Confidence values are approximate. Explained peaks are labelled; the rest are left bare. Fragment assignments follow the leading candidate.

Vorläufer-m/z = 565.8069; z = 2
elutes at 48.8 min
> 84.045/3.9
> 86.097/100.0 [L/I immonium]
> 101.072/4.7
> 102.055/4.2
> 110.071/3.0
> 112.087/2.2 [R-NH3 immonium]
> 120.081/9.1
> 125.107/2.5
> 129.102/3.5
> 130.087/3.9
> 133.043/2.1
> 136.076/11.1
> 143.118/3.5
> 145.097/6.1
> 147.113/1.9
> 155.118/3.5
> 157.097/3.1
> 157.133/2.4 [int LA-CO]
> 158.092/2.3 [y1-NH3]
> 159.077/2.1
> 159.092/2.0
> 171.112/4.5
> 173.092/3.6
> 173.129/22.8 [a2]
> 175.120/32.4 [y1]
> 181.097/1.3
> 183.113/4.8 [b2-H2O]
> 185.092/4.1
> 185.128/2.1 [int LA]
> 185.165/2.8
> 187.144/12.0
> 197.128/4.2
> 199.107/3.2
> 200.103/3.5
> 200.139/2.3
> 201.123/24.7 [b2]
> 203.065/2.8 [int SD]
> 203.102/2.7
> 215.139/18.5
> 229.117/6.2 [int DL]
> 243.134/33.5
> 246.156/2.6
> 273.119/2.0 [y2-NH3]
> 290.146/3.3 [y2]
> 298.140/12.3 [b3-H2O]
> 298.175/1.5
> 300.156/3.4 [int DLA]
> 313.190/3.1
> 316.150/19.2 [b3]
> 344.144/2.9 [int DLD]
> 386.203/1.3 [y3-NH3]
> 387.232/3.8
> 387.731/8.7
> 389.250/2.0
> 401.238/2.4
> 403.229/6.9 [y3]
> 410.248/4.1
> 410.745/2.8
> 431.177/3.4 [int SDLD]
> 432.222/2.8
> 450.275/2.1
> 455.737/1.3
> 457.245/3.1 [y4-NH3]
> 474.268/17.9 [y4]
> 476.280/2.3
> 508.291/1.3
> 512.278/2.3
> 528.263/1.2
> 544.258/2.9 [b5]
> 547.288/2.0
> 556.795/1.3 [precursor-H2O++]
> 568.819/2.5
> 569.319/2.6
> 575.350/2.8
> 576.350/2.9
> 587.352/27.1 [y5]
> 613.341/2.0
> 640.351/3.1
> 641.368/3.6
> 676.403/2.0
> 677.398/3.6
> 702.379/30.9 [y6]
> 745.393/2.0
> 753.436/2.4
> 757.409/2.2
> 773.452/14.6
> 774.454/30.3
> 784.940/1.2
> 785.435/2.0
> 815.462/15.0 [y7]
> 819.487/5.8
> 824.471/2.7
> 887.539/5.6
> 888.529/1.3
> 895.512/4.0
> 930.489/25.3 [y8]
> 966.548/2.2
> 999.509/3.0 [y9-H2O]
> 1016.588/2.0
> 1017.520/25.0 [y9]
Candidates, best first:
1. LSDLDLALDR 0.99
PTMs: none; Monoisotopic mass: 1129.5979 Da; Protein's organism: Frankia alni; Observed mass: 1129.599 Da
Probably mixed in: TTTTVNLAAALASHGIR, charge 3, m/z 566.32; its peaks: b2 203.102, y5 569.319, y6 640.351, y7 753.436, y8 824.471, y9 895.512, y10 966.548

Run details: Species sampled: Frankia alni ACN14a. Sample details: strain: ACN14a. Cleaved with trypsin. Instrument: Q Exactive.